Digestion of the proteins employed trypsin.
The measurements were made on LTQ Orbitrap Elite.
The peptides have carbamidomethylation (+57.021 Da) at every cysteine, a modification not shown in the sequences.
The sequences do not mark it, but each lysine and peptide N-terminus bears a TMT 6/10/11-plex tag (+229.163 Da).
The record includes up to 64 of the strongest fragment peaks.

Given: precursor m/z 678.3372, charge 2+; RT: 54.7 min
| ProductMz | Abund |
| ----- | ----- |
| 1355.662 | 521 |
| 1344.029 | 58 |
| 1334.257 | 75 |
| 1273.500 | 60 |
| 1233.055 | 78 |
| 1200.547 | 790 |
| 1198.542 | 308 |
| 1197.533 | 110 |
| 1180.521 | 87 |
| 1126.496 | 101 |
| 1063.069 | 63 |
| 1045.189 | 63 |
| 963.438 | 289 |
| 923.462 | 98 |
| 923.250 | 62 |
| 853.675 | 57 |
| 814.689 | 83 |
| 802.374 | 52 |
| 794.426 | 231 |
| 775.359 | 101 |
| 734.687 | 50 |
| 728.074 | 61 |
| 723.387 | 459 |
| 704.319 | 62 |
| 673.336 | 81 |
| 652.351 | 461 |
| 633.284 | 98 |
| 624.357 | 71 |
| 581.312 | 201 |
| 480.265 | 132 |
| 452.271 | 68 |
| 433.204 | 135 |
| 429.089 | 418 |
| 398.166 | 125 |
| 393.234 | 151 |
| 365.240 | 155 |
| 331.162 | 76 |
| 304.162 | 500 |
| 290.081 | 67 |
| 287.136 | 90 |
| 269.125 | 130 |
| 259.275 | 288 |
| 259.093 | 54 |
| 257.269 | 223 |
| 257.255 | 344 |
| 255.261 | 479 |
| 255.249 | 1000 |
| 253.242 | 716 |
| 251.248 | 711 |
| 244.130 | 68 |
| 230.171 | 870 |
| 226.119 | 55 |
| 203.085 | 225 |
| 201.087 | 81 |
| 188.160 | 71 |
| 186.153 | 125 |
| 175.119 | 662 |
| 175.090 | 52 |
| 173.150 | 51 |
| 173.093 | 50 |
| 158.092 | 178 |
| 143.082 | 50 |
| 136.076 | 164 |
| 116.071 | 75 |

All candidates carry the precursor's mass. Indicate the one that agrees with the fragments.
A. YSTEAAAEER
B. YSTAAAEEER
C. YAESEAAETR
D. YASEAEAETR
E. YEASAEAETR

B, peptide YSTAAAEEER.

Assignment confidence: 0.99
Peak annotations:
whole tag: 230.171
y1: 175.119
parent: 1355.662
y2: 304.162
b4: 652.351
b5: 723.387
y9: 963.438
b6: 794.426
b3: 581.312
y1-NH3: 158.092
imm Y: 136.076
a1: 365.240
b1: 393.234
y3: 433.204
b2: 480.265
y7: 775.359
y5: 633.284
b7: 923.462
y2-NH3: 287.136
int STAA: 331.162
a4: 624.357
int TAA: 244.130
a2: 452.271
y6: 704.319
int TAA-H2O: 226.119